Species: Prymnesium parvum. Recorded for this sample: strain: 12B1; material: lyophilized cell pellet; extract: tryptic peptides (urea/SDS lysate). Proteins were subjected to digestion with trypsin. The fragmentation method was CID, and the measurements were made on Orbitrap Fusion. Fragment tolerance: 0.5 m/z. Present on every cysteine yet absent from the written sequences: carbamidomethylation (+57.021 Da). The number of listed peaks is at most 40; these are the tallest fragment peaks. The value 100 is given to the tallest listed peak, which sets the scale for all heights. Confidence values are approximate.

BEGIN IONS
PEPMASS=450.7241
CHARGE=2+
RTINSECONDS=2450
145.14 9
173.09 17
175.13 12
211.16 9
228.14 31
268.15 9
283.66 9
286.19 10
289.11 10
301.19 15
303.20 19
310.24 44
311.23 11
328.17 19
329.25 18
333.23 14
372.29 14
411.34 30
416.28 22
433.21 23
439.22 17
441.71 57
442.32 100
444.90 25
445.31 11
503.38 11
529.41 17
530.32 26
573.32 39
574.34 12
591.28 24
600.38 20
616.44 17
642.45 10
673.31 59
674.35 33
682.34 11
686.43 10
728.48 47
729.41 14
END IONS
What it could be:
- VQTFDYK: 0.75
Observed mass: 899.434 Da
Matched peaks: y2 (310.24) | y5 (673.31) | b2 (228.14) | b5 (591.28) | b2-NH3 (211.16) | b5-H2O (573.32) | a3 (301.19) | prec-H2O²⁺ (441.71) | b5-H2O 13C (574.34) | y5 13C (674.35)